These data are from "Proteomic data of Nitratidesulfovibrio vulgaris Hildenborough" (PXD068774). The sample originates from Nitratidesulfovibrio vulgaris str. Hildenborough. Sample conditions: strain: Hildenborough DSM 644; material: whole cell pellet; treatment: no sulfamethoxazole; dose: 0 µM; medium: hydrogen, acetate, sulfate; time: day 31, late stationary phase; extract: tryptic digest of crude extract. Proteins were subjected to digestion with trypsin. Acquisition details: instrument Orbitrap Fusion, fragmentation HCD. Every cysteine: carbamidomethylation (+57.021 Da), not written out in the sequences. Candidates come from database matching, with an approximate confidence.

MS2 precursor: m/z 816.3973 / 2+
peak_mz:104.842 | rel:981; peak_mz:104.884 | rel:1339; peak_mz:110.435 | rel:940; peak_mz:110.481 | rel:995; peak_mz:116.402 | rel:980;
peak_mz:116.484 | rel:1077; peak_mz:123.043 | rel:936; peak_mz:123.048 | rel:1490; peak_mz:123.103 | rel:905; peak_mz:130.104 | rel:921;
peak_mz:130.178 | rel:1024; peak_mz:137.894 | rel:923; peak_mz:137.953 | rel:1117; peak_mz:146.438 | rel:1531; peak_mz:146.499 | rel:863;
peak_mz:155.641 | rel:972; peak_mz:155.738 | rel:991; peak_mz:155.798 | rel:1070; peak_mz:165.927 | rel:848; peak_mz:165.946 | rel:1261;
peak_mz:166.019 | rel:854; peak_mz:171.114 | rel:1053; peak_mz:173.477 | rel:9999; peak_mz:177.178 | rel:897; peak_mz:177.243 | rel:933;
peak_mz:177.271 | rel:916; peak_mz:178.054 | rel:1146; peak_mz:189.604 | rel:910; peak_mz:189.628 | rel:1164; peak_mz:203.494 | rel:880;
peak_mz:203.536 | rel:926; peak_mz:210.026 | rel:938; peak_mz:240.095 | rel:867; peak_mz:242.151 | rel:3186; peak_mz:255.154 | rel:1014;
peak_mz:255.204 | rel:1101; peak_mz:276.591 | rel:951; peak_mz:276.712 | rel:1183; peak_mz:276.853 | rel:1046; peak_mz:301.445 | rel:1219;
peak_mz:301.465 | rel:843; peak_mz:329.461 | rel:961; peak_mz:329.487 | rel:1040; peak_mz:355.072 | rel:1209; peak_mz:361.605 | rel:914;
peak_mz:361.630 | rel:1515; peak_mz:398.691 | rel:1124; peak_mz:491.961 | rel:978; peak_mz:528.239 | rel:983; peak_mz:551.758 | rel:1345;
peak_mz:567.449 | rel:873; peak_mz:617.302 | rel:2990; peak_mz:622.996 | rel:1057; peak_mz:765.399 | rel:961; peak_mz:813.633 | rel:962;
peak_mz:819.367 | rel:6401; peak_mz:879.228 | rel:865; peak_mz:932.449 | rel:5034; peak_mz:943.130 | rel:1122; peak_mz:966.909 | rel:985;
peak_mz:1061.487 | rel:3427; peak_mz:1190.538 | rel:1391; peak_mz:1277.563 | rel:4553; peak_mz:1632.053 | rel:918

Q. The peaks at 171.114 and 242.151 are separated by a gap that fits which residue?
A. gap=71.037; residue=alanine (A); residue mass=71.037

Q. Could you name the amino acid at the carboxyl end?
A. Residue: arginine (R).

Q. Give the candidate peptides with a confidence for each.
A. {"VAALSEEISDGAEGQR": "firm, 99%"}

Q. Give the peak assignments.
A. b2 at 171.114; b3 at 242.151; y6 at 617.302; y8 at 819.367; y9 at 932.449; y10 at 1061.487; y11 at 1190.538; y12 at 1277.563

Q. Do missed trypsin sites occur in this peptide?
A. Zero.

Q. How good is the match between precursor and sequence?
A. The computed m/z is 816.3972; the error is therefore +0.1 ppm.

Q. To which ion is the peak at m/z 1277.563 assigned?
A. m/z 1277.563 is labelled y12, which refers to the last 12 residues (SEEISDGAEGQR), charge 1+.